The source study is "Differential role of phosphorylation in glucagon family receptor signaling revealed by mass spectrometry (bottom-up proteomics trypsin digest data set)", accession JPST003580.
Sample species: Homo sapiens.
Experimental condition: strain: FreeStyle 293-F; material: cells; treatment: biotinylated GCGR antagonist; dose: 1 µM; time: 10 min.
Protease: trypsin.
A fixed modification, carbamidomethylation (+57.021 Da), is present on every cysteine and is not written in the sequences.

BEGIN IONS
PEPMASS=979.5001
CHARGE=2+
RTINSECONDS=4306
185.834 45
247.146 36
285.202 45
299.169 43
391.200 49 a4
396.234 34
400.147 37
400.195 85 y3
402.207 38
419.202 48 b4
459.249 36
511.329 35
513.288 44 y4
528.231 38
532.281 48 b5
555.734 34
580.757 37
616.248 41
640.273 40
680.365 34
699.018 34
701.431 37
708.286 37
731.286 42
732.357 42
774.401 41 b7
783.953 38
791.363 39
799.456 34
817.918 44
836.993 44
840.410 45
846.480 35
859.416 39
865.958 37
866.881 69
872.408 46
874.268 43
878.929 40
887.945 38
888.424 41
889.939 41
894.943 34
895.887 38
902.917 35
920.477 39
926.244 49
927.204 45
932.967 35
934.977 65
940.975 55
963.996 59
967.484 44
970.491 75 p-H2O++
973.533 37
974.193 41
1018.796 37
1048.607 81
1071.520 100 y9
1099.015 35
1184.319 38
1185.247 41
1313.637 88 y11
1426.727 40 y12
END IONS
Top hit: ITGM(+15.99)LLEIDNSELLHML
Estimated confidence: fairly confident
Could also be: n/a
Theoretical neutral mass: 1956.9900 Da | Precursor error: -2.2 ppm | Share of listed intensity explained: 22% | Bond coverage: 7 of 16 | Observed mass: 1956.986 Da | Cleavage: one end was not made by the enzyme | Stretches of unproven order: I1-M4, D9-L13, H15-L17